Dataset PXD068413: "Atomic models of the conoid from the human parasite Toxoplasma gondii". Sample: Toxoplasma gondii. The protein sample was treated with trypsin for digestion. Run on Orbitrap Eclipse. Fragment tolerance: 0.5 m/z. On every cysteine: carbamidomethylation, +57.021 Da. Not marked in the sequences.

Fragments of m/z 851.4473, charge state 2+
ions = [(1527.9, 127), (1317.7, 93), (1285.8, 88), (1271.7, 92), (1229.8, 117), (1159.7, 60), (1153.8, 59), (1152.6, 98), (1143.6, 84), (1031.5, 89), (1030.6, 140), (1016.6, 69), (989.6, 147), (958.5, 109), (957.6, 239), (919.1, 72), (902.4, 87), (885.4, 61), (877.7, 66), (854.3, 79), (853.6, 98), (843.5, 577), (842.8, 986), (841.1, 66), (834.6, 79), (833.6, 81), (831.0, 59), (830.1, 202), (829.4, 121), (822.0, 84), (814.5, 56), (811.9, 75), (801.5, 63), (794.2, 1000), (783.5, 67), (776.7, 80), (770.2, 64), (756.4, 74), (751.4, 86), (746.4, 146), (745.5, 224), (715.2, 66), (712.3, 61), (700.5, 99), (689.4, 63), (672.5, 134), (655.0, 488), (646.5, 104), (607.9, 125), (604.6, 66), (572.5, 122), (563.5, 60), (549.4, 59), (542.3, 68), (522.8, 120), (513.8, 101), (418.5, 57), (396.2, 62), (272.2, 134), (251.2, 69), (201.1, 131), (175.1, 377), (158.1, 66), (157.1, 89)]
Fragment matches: 175.1 (y1), 745.5 (y7), 1229.8 (y13), 572.5 (b6), 957.6 (b11), 522.8 (b12^2), 1143.6 (b13), 607.9 (b14^2), 1285.8 (b15), 1527.9 (b17), 157.1 (y1-H2O), 542.3 (y5-NH3), 700.5 (a8), 814.5 (a10), 1016.6 (a12), 842.8 (prec-H2O^2), 958.5 (b11 13C)
Proposed peptide: RGGTTVVGGGDSVAAIER - confident
Elemental formula: C69H120N24O26; Mass error: -0.3 ppm; Explained intensity: 34%; Bonds covered: 8 of 17; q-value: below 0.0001; Protein match: Phosphoglycerate kinase (PGKII, S8FB50); Residues: 537-554; Order not fixed by the main ion series: R1-T5, V7-D11, I16-E17